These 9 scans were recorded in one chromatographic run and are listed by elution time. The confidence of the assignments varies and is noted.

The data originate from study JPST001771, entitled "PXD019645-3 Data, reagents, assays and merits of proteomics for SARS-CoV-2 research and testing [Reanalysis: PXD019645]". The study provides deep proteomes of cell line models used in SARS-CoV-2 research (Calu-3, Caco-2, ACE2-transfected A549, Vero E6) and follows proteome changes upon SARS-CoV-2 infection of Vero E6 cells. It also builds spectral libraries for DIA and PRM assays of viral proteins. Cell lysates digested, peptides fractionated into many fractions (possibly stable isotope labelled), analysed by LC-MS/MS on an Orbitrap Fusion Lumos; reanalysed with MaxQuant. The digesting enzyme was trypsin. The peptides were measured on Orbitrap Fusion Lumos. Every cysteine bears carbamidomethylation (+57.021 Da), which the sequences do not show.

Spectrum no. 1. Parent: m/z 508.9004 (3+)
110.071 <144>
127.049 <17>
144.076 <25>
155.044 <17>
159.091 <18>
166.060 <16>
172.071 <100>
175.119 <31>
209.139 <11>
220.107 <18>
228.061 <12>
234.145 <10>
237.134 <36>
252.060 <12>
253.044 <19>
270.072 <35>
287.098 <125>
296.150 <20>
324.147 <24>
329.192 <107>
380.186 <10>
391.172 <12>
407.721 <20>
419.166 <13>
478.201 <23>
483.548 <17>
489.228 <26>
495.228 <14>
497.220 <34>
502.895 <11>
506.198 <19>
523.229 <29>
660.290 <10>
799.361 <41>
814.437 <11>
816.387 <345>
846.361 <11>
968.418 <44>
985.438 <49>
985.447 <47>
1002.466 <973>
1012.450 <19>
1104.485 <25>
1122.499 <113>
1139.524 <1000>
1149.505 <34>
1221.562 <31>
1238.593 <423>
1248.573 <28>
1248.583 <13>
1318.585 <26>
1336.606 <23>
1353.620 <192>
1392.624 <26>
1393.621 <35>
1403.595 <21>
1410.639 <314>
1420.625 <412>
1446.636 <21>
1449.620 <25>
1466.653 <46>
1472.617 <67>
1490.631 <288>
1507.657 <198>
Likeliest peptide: NGDVHWGNCRPGR (firm, 99%)
Precursor neutral mass: 1523.679 Da
Marked peaks:
110.071 <144> <imm(H)>
127.049 <17> <?>
144.076 <25> <a2>
155.044 <17> <b2-NH3>
159.091 <18> <imm(W)>
166.060 <16> <?>
172.071 <100> <b2>
175.119 <31> <y1>
209.139 <11> <int. VH-CO>
220.107 <18> <?>
228.061 <12> <?>
234.145 <10> <?>
237.134 <36> <int. VH>
252.060 <12> <?>
253.044 <19> <?>
270.072 <35> <b3-NH3>
287.098 <125> <b3>
296.150 <20> <int. HW-CO>
324.147 <24> <int. HW>
329.192 <107> <y3>
380.186 <10> <y6++>
391.172 <12> <?>
407.721 <20> <?>
419.166 <13> <?>
478.201 <23> <?>
483.548 <17> <?>
489.228 <26> <?>
495.228 <14> <a5>
497.220 <34> <?>
502.895 <11> <precursor-H2O+++>
506.198 <19> <b5-NH3>
523.229 <29> <b5>
660.290 <10> <?>
799.361 <41> <y7-NH3>
814.437 <11> <?>
816.387 <345> <y7>
846.361 <11> <?>
968.418 <44> <?>
985.438 <49> <y8-NH3>
985.447 <47> <?>
1002.466 <973> <y8>
1012.450 <19> <?>
1104.485 <25> <?>
1122.499 <113> <y9-NH3>
1139.524 <1000> <y9>
1149.505 <34> <?>
1221.562 <31> <y10-NH3>
1238.593 <423> <y10>
1248.573 <28> <?>
1248.583 <13> <?>
1318.585 <26> <?>
1336.606 <23> <?>
1353.620 <192> <y11>
1392.624 <26> <y12-H2O>
1393.621 <35> <y12-NH3>
1403.595 <21> <?>
1410.639 <314> <y12>
1420.625 <412> <?>
1446.636 <21> <?>
1449.620 <25> <?>
1466.653 <46> <?>
1472.617 <67> <?>
1490.631 <288> <?>
1507.657 <198> <?>

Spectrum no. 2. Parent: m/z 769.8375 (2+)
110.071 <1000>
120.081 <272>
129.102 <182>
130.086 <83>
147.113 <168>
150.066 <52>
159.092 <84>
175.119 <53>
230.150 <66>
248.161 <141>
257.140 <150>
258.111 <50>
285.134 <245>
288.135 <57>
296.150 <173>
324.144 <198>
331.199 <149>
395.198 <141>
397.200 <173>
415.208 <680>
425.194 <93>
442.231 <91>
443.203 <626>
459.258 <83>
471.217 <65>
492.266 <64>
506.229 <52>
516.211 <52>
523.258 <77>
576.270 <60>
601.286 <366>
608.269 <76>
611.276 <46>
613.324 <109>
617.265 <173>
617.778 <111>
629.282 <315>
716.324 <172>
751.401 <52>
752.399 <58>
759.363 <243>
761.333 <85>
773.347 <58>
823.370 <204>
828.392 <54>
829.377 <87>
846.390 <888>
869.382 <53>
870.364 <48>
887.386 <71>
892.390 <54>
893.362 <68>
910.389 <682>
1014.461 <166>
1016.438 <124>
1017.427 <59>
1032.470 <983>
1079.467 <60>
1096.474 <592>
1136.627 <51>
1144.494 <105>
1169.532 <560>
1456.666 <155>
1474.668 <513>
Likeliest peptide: GTFHWSGNEQM(ox)TK (firm, 99%)
Precursor neutral mass: 1537.660 Da
Marked peaks:
110.071 <1000> <imm(H)>
120.081 <272> <imm(F)>
129.102 <182> <y1-H2O>
130.086 <83> <y1-NH3>
147.113 <168> <y1>
150.066 <52> <?>
159.092 <84> <imm(W)>
175.119 <53> <?>
230.150 <66> <y2-H2O>
248.161 <141> <y2>
257.140 <150> <int. FH-CO>
258.111 <50> <int. EQ>
285.134 <245> <int. FH>
288.135 <57> <b3-H2O>
296.150 <173> <?>
324.144 <198> <?>
331.199 <149> <y3-CH4SO>
395.198 <141> <y3>
397.200 <173> <?>
415.208 <680> <a4>
425.194 <93> <b4-H2O>
442.231 <91> <?>
443.203 <626> <b4>
459.258 <83> <y4-CH4SO>
471.217 <65> <int. FHW>
492.266 <64> <?>
506.229 <52> <y4-NH3>
516.211 <52> <?>
523.258 <77> <y4>
576.270 <60> <?>
601.286 <366> <a5>
608.269 <76> <y10-H2O++>
611.276 <46> <b5-H2O>
613.324 <109> <?>
617.265 <173> <y10++>
617.778 <111> <?>
629.282 <315> <b5>
716.324 <172> <b6>
751.401 <52> <?>
752.399 <58> <?>
759.363 <243> <y7-CH4SO>
761.333 <85> <precursor-NH3++>
773.347 <58> <b7>
823.370 <204> <y7>
828.392 <54> <?>
829.377 <87> <?>
846.390 <888> <?>
869.382 <53> <b8-H2O>
870.364 <48> <b8-NH3>
887.386 <71> <b8>
892.390 <54> <y8-H2O>
893.362 <68> <y8-NH3>
910.389 <682> <y8>
1014.461 <166> <?>
1016.438 <124> <b9>
1017.427 <59> <?>
1032.470 <983> <?>
1079.467 <60> <y9-NH3>
1096.474 <592> <y9>
1136.627 <51> <?>
1144.494 <105> <b10>
1169.532 <560> <y10-CH4SO>
1456.666 <155> <?>
1474.668 <513> <?>

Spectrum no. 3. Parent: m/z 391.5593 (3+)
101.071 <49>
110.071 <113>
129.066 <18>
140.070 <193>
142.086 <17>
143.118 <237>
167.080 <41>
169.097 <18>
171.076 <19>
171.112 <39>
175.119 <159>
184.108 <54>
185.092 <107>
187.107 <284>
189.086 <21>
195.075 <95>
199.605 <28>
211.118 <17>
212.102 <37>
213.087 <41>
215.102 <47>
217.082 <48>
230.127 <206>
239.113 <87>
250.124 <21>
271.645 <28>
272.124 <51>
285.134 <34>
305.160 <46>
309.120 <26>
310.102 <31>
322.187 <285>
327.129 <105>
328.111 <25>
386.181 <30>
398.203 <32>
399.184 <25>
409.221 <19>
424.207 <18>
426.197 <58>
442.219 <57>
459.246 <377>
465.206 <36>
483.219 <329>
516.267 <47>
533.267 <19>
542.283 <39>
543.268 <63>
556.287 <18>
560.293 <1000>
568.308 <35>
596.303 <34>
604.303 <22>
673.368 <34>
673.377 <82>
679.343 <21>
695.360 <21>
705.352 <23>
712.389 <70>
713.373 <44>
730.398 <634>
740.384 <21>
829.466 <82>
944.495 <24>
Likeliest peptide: ELEGLINTKR (tentative, 50%); or anything else (tentative, 50%)
Precursor neutral mass: 1171.656 Da
Marked peaks:
101.071 <49> <?>
110.071 <113> <?>
129.066 <18> <?>
140.070 <193> <?>
142.086 <17> <?>
143.118 <237> <?>
167.080 <41> <?>
169.097 <18> <?>
171.076 <19> <?>
171.112 <39> <?>
175.119 <159> <y1>
184.108 <54> <?>
185.092 <107> <?>
187.107 <284> <?>
189.086 <21> <?>
195.075 <95> <?>
199.605 <28> <?>
211.118 <17> <?>
212.102 <37> <?>
213.087 <41> <?>
215.102 <47> <?>
217.082 <48> <?>
230.127 <206> <?>
239.113 <87> <?>
250.124 <21> <?>
271.645 <28> <?>
272.124 <51> <?>
285.134 <34> <?>
305.160 <46> <?>
309.120 <26> <?>
310.102 <31> <?>
322.187 <285> <?>
327.129 <105> <?>
328.111 <25> <?>
386.181 <30> <?>
398.203 <32> <?>
399.184 <25> <?>
409.221 <19> <?>
424.207 <18> <?>
426.197 <58> <?>
442.219 <57> <?>
459.246 <377> <?>
465.206 <36> <?>
483.219 <329> <?>
516.267 <47> <?>
533.267 <19> <?>
542.283 <39> <b5>
543.268 <63> <?>
556.287 <18> <?>
560.293 <1000> <?>
568.308 <35> <?>
596.303 <34> <?>
604.303 <22> <?>
673.368 <34> <?>
673.377 <82> <?>
679.343 <21> <?>
695.360 <21> <?>
705.352 <23> <?>
712.389 <70> <?>
713.373 <44> <?>
730.398 <634> <?>
740.384 <21> <?>
829.466 <82> <?>
944.495 <24> <?>

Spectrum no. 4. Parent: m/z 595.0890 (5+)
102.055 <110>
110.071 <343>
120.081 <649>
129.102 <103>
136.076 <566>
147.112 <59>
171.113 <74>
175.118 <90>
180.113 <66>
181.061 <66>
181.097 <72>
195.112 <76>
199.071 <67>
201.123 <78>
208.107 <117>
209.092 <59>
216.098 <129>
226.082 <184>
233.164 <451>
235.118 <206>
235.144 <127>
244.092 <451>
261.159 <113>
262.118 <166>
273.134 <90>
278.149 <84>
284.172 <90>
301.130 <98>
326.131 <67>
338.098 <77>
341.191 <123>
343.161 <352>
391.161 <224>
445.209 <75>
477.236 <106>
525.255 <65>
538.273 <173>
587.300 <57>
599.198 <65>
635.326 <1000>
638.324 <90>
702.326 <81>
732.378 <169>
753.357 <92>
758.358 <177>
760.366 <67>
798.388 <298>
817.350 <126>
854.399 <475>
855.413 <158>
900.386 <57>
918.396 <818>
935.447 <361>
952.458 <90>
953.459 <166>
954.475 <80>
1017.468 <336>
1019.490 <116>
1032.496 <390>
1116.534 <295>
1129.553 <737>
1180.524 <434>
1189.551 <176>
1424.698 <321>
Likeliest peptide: ENEEDLKDKLDFAPPTPPHYPPHER (good, 90%)
Precursor neutral mass: 2970.409 Da
Marked peaks:
102.055 <110> <a1>
110.071 <343> <imm(H)>
120.081 <649> <imm(F)>
129.102 <103> <?>
136.076 <566> <imm(Y)>
147.112 <59> <?>
171.113 <74> <?>
175.118 <90> <y1>
180.113 <66> <?>
181.061 <66> <?>
181.097 <72> <?>
195.112 <76> <int. PP>
199.071 <67> <?>
201.123 <78> <?>
208.107 <117> <?>
209.092 <59> <?>
216.098 <129> <a2>
226.082 <184> <b2-H2O>
233.164 <451> <?>
235.118 <206> <int. PH>
235.144 <127> <?>
244.092 <451> <b2>
261.159 <113> <?>
262.118 <166> <?>
273.134 <90> <int. HY-CO>
278.149 <84> <?>
284.172 <90> <?>
301.130 <98> <int. HY>
326.131 <67> <?>
338.098 <77> <?>
341.191 <123> <?>
343.161 <352> <?>
391.161 <224> <?>
445.209 <75> <?>
477.236 <106> <?>
525.255 <65> <?>
538.273 <173> <y4>
587.300 <57> <?>
599.198 <65> <b5-H2O>
635.326 <1000> <y5>
638.324 <90> <?>
702.326 <81> <?>
732.378 <169> <?>
753.357 <92> <?>
758.358 <177> <?>
760.366 <67> <?>
798.388 <298> <y6>
817.350 <126> <?>
854.399 <475> <?>
855.413 <158> <?>
900.386 <57> <?>
918.396 <818> <?>
935.447 <361> <y7>
952.458 <90> <?>
953.459 <166> <?>
954.475 <80> <?>
1017.468 <336> <?>
1019.490 <116> <?>
1032.496 <390> <y8>
1116.534 <295> <?>
1129.553 <737> <y9>
1180.524 <434> <?>
1189.551 <176> <?>
1424.698 <321> <y12>

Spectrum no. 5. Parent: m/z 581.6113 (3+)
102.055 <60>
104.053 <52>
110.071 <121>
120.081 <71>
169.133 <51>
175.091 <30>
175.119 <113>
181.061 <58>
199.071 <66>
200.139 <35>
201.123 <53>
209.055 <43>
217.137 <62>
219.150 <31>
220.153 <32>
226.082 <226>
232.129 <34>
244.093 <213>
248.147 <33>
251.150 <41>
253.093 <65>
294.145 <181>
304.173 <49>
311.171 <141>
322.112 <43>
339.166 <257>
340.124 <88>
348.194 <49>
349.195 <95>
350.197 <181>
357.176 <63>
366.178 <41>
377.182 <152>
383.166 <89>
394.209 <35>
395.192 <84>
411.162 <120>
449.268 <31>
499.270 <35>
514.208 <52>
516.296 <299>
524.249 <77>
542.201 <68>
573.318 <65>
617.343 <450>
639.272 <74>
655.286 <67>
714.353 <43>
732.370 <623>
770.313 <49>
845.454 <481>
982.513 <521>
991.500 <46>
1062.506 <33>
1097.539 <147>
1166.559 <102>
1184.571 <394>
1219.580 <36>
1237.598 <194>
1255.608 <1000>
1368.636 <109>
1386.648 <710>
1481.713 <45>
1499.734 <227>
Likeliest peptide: ENLMASDHLDTPMLR (firm, 99%)
Precursor neutral mass: 1741.812 Da
Marked peaks:
102.055 <60> <a1>
104.053 <52> <imm(M)>
110.071 <121> <imm(H)>
120.081 <71> <?>
169.133 <51> <?>
175.091 <30> <?>
175.119 <113> <y1>
181.061 <58> <?>
199.071 <66> <?>
200.139 <35> <?>
201.123 <53> <?>
209.055 <43> <?>
217.137 <62> <?>
219.150 <31> <?>
220.153 <32> <?>
226.082 <226> <b2-H2O>
232.129 <34> <?>
244.093 <213> <b2>
248.147 <33> <?>
251.150 <41> <int. HL>
253.093 <65> <int. DH>
294.145 <181> <?>
304.173 <49> <?>
311.171 <141> <?>
322.112 <43> <int. SDH-H2O>
339.166 <257> <b3-H2O>
340.124 <88> <int. SDH>
348.194 <49> <?>
349.195 <95> <?>
350.197 <181> <?>
357.176 <63> <b3>
366.178 <41> <int. DHL>
377.182 <152> <?>
383.166 <89> <?>
394.209 <35> <?>
395.192 <84> <?>
411.162 <120> <int. ASDH>
449.268 <31> <?>
499.270 <35> <y4-NH3>
514.208 <52> <?>
516.296 <299> <y4>
524.249 <77> <?>
542.201 <68> <?>
573.318 <65> <?>
617.343 <450> <y5>
639.272 <74> <?>
655.286 <67> <?>
714.353 <43> <y6-H2O>
732.370 <623> <y6>
770.313 <49> <?>
845.454 <481> <y7>
982.513 <521> <y8>
991.500 <46> <?>
1062.506 <33> <?>
1097.539 <147> <y9>
1166.559 <102> <y10-H2O>
1184.571 <394> <y10>
1219.580 <36> <?>
1237.598 <194> <y11-H2O>
1255.608 <1000> <y11>
1368.636 <109> <y12-H2O>
1386.648 <710> <y12>
1481.713 <45> <y13-H2O>
1499.734 <227> <y13>

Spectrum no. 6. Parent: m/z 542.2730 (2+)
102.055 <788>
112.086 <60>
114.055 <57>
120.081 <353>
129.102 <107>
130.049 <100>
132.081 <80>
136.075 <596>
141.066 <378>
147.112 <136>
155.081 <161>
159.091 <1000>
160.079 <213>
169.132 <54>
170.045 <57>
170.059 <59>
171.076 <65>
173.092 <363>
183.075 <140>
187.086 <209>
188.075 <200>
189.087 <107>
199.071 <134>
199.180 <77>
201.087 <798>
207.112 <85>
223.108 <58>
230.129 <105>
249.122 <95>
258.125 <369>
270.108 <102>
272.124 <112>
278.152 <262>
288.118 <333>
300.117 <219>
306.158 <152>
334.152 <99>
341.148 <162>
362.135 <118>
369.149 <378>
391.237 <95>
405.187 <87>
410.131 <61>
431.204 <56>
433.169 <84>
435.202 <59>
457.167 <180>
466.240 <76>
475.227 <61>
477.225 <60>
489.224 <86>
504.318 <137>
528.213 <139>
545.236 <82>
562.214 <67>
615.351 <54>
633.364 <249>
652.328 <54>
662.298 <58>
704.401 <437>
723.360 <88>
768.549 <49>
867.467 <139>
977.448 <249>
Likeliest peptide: ESYAELIMK (firm, 99%)
Precursor neutral mass: 1082.531 Da
Marked peaks:
102.055 <788> <a1>
112.086 <60> <?>
114.055 <57> <?>
120.081 <353> <?>
129.102 <107> <y1-H2O>
130.049 <100> <?>
132.081 <80> <?>
136.075 <596> <imm(Y)>
141.066 <378> <?>
147.112 <136> <y1>
155.081 <161> <?>
159.091 <1000> <?>
160.079 <213> <?>
169.132 <54> <?>
170.045 <57> <?>
170.059 <59> <?>
171.076 <65> <?>
173.092 <363> <?>
183.075 <140> <?>
187.086 <209> <?>
188.075 <200> <?>
189.087 <107> <a2>
199.071 <134> <b2-H2O>
199.180 <77> <?>
201.087 <798> <?>
207.112 <85> <?>
223.108 <58> <?>
230.129 <105> <?>
249.122 <95> <?>
258.125 <369> <?>
270.108 <102> <?>
272.124 <112> <?>
278.152 <262> <y2>
288.118 <333> <?>
300.117 <219> <?>
306.158 <152> <?>
334.152 <99> <?>
341.148 <162> <?>
362.135 <118> <b3-H2O>
369.149 <378> <?>
391.237 <95> <y3>
405.187 <87> <?>
410.131 <61> <?>
431.204 <56> <?>
433.169 <84> <b4-H2O>
435.202 <59> <?>
457.167 <180> <?>
466.240 <76> <?>
475.227 <61> <?>
477.225 <60> <?>
489.224 <86> <?>
504.318 <137> <y4>
528.213 <139> <?>
545.236 <82> <?>
562.214 <67> <b5-H2O>
615.351 <54> <y5-H2O>
633.364 <249> <y5>
652.328 <54> <?>
662.298 <58> <?>
704.401 <437> <y6>
723.360 <88> <?>
768.549 <49> <?>
867.467 <139> <y7>
977.448 <249> <?>

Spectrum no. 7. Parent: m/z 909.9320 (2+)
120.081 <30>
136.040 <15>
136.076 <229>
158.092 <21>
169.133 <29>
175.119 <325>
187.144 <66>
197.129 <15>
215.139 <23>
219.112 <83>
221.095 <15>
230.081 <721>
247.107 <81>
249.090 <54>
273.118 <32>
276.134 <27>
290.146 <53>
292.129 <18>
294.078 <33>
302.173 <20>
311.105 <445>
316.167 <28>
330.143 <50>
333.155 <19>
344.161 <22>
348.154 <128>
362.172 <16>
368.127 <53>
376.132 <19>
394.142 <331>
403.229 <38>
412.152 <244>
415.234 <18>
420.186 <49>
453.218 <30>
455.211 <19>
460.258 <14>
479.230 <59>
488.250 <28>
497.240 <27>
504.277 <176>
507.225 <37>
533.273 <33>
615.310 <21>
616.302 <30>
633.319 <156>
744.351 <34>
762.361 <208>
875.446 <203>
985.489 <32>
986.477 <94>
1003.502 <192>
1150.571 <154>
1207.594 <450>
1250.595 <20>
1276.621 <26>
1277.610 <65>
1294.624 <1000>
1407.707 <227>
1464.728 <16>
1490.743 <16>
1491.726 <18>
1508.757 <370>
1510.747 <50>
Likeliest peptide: YM(ox)TISGFQIEETIDR (firm, 99%)
Precursor neutral mass: 1817.849 Da
Marked peaks:
120.081 <30> <imm(F)>
136.040 <15> <?>
136.076 <229> <imm(Y)>
158.092 <21> <y1-NH3>
169.133 <29> <?>
175.119 <325> <y1>
187.144 <66> <int. TI-CO>
197.129 <15> <int. TI-H2O>
215.139 <23> <int. TI>
219.112 <83> <?>
221.095 <15> <int. M(ox)T-CO>
230.081 <721> <?>
247.107 <81> <b2-CH4SO>
249.090 <54> <int. M(ox)T>
273.118 <32> <y2-NH3>
276.134 <27> <int. FQ>
290.146 <53> <y2>
292.129 <18> <int. SGF>
294.078 <33> <?>
302.173 <20> <int. TIS>
311.105 <445> <b2>
316.167 <28> <?>
330.143 <50> <?>
333.155 <19> <int. GFQ>
344.161 <22> <int. M(ox)TI-H2O>
348.154 <128> <b3-CH4SO>
362.172 <16> <int. M(ox)TI>
368.127 <53> <?>
376.132 <19> <?>
394.142 <331> <b3-H2O>
403.229 <38> <y3>
412.152 <244> <b3>
415.234 <18> <?>
420.186 <49> <int. SGFQ>
453.218 <30> <?>
455.211 <19> <?>
460.258 <14> <?>
479.230 <59> <?>
488.250 <28> <?>
497.240 <27> <?>
504.277 <176> <y4>
507.225 <37> <b4-H2O>
533.273 <33> <?>
615.310 <21> <y5-H2O>
616.302 <30> <?>
633.319 <156> <y5>
744.351 <34> <y6-H2O>
762.361 <208> <y6>
875.446 <203> <y7>
985.489 <32> <y8-H2O>
986.477 <94> <y8-NH3>
1003.502 <192> <y8>
1150.571 <154> <y9>
1207.594 <450> <y10>
1250.595 <20> <?>
1276.621 <26> <y11-H2O>
1277.610 <65> <y11-NH3>
1294.624 <1000> <y11>
1407.707 <227> <y12>
1464.728 <16> <?>
1490.743 <16> <y13-H2O>
1491.726 <18> <y13-NH3>
1508.757 <370> <y13>
1510.747 <50> <?>

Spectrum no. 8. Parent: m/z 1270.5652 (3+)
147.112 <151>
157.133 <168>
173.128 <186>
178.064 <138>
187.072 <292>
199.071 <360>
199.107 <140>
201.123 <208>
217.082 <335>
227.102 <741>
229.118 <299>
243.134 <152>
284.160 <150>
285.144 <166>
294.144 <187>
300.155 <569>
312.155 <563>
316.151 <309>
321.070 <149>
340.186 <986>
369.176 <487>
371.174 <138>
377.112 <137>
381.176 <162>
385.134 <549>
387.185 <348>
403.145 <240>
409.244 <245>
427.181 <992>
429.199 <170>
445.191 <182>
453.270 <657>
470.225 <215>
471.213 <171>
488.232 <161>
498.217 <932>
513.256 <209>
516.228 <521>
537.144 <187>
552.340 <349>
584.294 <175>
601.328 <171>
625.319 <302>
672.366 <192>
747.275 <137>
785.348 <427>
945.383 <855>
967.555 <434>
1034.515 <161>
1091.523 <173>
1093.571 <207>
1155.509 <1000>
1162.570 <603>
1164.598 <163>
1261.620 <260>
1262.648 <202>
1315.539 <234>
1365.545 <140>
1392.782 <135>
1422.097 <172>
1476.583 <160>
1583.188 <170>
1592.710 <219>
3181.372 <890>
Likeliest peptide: ESIDALPEILVTEDHGAVGQEMCCPICCSEYVK (good, 90%)
Precursor neutral mass: 3808.674 Da
Marked peaks:
147.112 <151> <y1>
157.133 <168> <?>
173.128 <186> <?>
178.064 <138> <?>
187.072 <292> <?>
199.071 <360> <b2-H2O>
199.107 <140> <?>
201.123 <208> <?>
217.082 <335> <b2>
227.102 <741> <?>
229.118 <299> <?>
243.134 <152> <?>
284.160 <150> <?>
285.144 <166> <?>
294.144 <187> <?>
300.155 <569> <int. IDA>
312.155 <563> <b3-H2O>
316.151 <309> <int. SID>
321.070 <149> <?>
340.186 <986> <int. LPE>
369.176 <487> <?>
371.174 <138> <int. CPI>
377.112 <137> <int. CSE>
381.176 <162> <?>
385.134 <549> <?>
387.185 <348> <int. SIDA>
403.145 <240> <?>
409.244 <245> <y3>
427.181 <992> <b4-H2O>
429.199 <170> <?>
445.191 <182> <b4>
453.270 <657> <int. LPEI>
470.225 <215> <?>
471.213 <171> <?>
488.232 <161> <a5>
498.217 <932> <b5-H2O>
513.256 <209> <?>
516.228 <521> <b5>
537.144 <187> <int. CCSE>
552.340 <349> <int. PEILV>
584.294 <175> <?>
601.328 <171> <?>
625.319 <302> <y5>
672.366 <192> <?>
747.275 <137> <int. PICCSE>
785.348 <427> <y6>
945.383 <855> <y7>
967.555 <434> <?>
1034.515 <161> <?>
1091.523 <173> <?>
1093.571 <207> <?>
1155.509 <1000> <y9>
1162.570 <603> <?>
1164.598 <163> <?>
1261.620 <260> <?>
1262.648 <202> <?>
1315.539 <234> <y10>
1365.545 <140> <?>
1392.782 <135> <?>
1422.097 <172> <?>
1476.583 <160> <?>
1583.188 <170> <?>
1592.710 <219> <?>
3181.372 <890> <y27>

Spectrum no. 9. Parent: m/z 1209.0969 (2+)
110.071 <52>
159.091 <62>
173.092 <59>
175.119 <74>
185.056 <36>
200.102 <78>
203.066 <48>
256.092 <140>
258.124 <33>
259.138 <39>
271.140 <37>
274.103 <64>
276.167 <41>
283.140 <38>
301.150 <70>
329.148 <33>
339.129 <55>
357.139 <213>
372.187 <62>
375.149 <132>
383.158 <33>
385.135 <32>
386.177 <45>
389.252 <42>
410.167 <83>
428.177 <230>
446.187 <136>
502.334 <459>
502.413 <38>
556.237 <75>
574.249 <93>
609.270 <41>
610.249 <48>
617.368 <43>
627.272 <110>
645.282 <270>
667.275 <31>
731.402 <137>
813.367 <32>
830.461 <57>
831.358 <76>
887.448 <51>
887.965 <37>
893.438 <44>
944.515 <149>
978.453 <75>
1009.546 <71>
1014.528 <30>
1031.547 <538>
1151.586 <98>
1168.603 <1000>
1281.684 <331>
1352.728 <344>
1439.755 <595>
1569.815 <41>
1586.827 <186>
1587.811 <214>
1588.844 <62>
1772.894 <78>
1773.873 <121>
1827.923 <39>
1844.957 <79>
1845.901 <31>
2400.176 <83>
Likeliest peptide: DSATAQAWFSAIHSNVNDLLTR (firm, 99%)
Precursor neutral mass: 2416.179 Da
Marked peaks:
110.071 <52> <imm(H)>
159.091 <62> <imm(W)>
173.092 <59> <int. AT>
175.119 <74> <y1>
185.056 <36> <b2-H2O>
200.102 <78> <int. AQ>
203.066 <48> <b2>
256.092 <140> <b3-H2O>
258.124 <33> <int. AW>
259.138 <39> <y2-NH3>
271.140 <37> <int. AQA>
274.103 <64> <b3>
276.167 <41> <y2>
283.140 <38> <int. TAQ-H2O>
301.150 <70> <int. TAQ>
329.148 <33> <int. VND>
339.129 <55> <?>
357.139 <213> <b4-H2O>
372.187 <62> <int. ATAQ>
375.149 <132> <b4>
383.158 <33> <?>
385.135 <32> <?>
386.177 <45> <?>
389.252 <42> <y3>
410.167 <83> <?>
428.177 <230> <b5-H2O>
446.187 <136> <b5>
502.334 <459> <y4>
502.413 <38> <?>
556.237 <75> <b6-H2O>
574.249 <93> <b6>
609.270 <41> <?>
610.249 <48> <?>
617.368 <43> <y5>
627.272 <110> <b7-H2O>
645.282 <270> <b7>
667.275 <31> <?>
731.402 <137> <y6>
813.367 <32> <?>
830.461 <57> <y7>
831.358 <76> <b8>
887.448 <51> <?>
887.965 <37> <?>
893.438 <44> <?>
944.515 <149> <y8>
978.453 <75> <?>
1009.546 <71> <?>
1014.528 <30> <y9-NH3>
1031.547 <538> <y9>
1151.586 <98> <y21++>
1168.603 <1000> <y10>
1281.684 <331> <y11>
1352.728 <344> <y12>
1439.755 <595> <y13>
1569.815 <41> <y14-NH3>
1586.827 <186> <y14>
1587.811 <214> <?>
1588.844 <62> <?>
1772.894 <78> <y15>
1773.873 <121> <?>
1827.923 <39> <?>
1844.957 <79> <?>
1845.901 <31> <?>
2400.176 <83> <?>